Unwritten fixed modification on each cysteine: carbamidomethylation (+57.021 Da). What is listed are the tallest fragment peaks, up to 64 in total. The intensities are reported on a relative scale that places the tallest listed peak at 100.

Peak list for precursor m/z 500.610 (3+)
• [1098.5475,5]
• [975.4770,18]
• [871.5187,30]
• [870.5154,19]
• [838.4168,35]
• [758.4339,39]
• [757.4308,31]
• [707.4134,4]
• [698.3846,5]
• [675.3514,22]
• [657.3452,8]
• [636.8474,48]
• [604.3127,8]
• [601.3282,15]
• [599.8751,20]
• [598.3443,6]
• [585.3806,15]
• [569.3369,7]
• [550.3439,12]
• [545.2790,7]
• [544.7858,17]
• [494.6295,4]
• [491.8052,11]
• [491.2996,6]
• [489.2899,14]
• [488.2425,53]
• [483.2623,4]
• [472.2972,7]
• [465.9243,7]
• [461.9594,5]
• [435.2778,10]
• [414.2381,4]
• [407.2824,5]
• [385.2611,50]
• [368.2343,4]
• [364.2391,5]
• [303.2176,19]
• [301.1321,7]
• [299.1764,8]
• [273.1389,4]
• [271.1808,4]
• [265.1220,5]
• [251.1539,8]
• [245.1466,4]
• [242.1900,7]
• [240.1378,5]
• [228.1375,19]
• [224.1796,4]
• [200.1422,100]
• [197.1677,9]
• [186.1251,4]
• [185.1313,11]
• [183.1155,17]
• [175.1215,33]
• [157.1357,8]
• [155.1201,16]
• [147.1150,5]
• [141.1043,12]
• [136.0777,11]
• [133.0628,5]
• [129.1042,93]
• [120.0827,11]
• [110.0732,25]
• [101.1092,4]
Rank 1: NIALIHYADGEKR
P(correct): 99%
Alternative assignments: none in contention
Modified residues: none
Chemical formula: C66H106N20O20
Monoisotopic mass: 1498.7892 Da
Share of listed intensity explained: 51%
Backbone bonds with an ion: 10 of 12
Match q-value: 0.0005
Protein: Large ribosomal subunit protein uL2 (rplB, A0A1D2JV97)
Organism: Brochothrix thermosphacta
Precursor neutral mass: 1498.808 Da
Residues whose order the peaks leave open: N1-I2, G10-E11
Peak annotations: 175.1215 (y1) | 303.2176 (y2) | 489.2899 (y4) | 245.1466 (y4(2+)) | 604.3127 (y5) | 675.3514 (y6) | 838.4168 (y7) | 975.4770 (y8) | 488.2425 (y8(2+)) | 544.7858 (y9(2+)) | 601.3282 (y10(2+)) | 636.8474 (y11(2+)) | 228.1375 (b2) | 299.1764 (b3) | 657.3452 (y6-H2O) | 200.1422 (a2) | 271.1808 (a3) | 157.1357 (internal-IA-CO) | 185.1313 (internal-IA) | 251.1539 (internal-IH) | 273.1389 (internal-HY-CO) | 301.1321 (internal-HY) | 364.2391 (internal-LIH) | 435.2778 (internal-ALIH) | 101.1092 (imm(K)) | 110.0732 (imm(H)) | 136.0777 (imm(Y))

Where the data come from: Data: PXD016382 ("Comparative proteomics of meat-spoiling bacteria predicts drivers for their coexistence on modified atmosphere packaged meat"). Conditions of this sample: material: bacterial cells; medium: meat simulation medium; time: exponential growth phase. The proteins underwent trypsin digestion. For these measurements the instrument was Q Exactive HF-X and fragmentation was done by HCD.